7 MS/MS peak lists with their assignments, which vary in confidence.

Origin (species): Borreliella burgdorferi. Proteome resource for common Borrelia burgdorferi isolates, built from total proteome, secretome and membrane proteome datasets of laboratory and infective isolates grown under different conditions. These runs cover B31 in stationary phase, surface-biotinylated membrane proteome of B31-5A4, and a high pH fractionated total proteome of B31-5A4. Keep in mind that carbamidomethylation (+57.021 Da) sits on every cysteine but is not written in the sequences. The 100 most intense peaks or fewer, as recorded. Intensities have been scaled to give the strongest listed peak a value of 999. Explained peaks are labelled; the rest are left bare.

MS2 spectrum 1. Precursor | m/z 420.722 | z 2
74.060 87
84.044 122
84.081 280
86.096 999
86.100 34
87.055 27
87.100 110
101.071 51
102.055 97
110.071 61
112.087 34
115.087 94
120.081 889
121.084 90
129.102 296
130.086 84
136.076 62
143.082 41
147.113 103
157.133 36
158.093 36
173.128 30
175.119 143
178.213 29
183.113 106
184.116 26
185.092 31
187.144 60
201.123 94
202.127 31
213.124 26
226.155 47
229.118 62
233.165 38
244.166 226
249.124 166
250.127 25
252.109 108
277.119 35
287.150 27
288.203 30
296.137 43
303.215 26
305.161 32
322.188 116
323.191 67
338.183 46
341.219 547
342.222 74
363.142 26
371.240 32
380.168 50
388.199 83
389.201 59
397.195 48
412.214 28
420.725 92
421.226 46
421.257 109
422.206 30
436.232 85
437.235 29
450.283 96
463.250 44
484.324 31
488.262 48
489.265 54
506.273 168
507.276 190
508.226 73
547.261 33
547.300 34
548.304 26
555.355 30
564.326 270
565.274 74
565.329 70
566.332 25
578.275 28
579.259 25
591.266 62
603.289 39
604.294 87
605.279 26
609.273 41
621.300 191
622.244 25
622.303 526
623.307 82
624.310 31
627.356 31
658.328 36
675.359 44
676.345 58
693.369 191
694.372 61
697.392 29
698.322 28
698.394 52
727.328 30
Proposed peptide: no reliable match

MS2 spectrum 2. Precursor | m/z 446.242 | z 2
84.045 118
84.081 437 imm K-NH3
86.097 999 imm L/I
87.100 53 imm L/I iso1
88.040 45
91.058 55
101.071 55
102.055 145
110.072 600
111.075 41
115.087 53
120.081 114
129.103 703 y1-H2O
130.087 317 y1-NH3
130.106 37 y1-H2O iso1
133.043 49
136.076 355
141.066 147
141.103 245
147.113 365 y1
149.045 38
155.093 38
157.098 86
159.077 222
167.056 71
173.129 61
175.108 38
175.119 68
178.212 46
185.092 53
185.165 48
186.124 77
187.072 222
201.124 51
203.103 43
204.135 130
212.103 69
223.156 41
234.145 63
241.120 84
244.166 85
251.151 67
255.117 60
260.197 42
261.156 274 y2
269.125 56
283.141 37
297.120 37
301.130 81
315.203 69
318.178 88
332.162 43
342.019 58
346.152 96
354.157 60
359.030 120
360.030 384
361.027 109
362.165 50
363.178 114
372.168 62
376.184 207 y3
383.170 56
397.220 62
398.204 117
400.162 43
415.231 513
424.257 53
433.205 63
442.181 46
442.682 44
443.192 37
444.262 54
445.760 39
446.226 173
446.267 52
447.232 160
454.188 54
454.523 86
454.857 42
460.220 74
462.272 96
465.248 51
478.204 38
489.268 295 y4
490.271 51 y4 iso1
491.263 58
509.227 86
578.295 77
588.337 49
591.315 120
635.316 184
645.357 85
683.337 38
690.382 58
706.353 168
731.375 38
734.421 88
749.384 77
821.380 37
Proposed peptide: KW[Oxidation]ALN[Deamidated]NK via the M+1 peak, fair; or KW[Oxidation]ALNN[Deamidated]K via the M+1 peak, speculative

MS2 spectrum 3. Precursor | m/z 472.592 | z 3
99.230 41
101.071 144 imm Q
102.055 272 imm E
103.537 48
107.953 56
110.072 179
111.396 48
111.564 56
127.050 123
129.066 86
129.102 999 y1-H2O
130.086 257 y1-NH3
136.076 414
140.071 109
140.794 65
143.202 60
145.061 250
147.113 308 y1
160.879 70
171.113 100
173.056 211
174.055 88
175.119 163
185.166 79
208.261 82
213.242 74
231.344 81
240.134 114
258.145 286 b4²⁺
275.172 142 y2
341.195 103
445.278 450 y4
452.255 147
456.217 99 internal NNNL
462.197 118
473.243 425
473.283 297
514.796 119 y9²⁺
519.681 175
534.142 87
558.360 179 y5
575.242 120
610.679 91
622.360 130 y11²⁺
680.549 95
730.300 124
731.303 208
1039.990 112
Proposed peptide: [Acetyl]-ESKKNNNLGIQK via the M+1 peak, firm
Bonds covered: 7 of 11

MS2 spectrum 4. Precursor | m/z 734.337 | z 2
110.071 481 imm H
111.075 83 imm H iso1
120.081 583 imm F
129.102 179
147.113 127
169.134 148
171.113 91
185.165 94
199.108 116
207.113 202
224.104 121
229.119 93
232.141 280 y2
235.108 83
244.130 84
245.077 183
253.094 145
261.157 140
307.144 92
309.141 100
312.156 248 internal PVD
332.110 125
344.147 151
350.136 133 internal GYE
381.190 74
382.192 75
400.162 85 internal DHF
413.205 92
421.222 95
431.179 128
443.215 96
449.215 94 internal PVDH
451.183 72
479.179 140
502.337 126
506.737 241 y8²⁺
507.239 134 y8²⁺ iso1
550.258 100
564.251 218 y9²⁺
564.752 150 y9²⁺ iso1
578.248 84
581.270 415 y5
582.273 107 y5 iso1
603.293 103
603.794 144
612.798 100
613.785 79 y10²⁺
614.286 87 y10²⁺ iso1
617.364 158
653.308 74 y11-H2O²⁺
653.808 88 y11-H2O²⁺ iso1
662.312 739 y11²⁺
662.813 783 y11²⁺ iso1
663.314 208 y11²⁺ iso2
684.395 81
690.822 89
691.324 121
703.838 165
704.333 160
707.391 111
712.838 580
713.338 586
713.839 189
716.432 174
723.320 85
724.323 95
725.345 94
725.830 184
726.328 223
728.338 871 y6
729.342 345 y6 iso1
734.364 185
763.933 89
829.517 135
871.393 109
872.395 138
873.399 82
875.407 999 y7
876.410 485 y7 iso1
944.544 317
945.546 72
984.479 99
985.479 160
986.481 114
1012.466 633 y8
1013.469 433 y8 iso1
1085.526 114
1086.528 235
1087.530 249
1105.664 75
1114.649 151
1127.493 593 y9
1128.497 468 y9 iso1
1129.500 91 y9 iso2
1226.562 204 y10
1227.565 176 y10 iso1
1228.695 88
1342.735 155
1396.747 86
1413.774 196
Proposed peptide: [Acetyl]-TPVDHFFGYEGR via the M+1 peak, firm
Bonds covered: 8 of 11

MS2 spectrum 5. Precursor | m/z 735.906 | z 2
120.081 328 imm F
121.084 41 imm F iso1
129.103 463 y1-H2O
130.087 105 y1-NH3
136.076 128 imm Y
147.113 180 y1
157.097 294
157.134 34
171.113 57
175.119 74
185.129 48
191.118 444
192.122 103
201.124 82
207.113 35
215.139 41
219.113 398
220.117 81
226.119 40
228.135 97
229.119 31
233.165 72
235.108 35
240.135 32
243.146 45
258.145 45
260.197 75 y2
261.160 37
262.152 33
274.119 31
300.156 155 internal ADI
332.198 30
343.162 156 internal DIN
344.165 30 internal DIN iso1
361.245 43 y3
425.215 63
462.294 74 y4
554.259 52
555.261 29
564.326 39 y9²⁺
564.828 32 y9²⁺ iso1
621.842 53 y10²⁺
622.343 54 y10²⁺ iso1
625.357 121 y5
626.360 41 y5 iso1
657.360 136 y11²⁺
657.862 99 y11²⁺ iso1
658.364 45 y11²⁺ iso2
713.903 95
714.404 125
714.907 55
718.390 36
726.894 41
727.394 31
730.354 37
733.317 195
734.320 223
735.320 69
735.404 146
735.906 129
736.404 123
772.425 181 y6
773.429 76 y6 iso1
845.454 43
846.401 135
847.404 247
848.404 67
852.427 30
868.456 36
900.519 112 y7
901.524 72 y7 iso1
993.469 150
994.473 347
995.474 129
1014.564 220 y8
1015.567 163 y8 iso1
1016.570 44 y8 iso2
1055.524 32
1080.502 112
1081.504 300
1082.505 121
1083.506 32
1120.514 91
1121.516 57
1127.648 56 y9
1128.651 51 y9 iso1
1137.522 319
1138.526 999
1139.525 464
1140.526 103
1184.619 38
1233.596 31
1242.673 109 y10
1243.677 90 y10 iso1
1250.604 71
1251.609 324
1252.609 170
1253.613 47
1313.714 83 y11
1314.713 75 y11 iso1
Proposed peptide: [Acetyl]-IADINKFYTTIK via the M+2 peak, good
Bonds covered: 11 of 11

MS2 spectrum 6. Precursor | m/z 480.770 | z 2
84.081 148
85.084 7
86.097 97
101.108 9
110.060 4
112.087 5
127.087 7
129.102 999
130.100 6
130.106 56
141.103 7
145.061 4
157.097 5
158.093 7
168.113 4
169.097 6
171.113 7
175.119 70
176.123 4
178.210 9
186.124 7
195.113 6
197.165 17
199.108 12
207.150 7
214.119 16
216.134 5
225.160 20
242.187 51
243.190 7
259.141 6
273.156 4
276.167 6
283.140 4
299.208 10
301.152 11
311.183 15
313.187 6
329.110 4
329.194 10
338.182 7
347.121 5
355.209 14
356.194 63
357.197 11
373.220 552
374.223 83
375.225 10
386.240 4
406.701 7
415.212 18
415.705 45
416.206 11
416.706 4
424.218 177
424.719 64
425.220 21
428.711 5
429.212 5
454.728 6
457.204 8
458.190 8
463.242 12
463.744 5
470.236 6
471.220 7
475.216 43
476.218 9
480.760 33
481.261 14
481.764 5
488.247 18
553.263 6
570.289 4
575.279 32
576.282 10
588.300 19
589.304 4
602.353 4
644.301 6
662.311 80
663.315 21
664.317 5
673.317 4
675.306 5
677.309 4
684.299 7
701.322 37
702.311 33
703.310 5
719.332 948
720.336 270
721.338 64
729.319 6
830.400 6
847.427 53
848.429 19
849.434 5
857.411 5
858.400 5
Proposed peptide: unassigned

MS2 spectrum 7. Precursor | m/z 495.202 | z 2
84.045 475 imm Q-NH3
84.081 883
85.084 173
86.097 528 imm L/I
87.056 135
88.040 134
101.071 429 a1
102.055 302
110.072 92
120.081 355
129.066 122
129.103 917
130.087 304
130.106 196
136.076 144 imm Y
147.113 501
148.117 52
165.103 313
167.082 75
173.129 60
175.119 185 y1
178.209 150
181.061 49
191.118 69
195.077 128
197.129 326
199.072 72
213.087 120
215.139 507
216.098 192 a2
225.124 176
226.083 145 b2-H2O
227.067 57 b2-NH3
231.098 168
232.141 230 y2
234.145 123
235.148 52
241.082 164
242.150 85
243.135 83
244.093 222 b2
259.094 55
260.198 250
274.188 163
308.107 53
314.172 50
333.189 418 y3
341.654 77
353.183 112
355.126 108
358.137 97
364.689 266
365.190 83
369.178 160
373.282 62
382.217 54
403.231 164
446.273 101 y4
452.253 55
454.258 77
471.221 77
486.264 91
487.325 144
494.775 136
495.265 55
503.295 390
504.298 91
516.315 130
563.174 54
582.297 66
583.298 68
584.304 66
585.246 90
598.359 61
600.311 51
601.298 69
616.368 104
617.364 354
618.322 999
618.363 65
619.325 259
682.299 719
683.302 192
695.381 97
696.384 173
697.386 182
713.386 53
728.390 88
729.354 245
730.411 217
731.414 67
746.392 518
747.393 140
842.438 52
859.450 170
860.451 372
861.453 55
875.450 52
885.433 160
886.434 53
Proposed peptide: QN[Deamidated]GY[Phospho]LTGR, good
Bonds covered: 5 of 7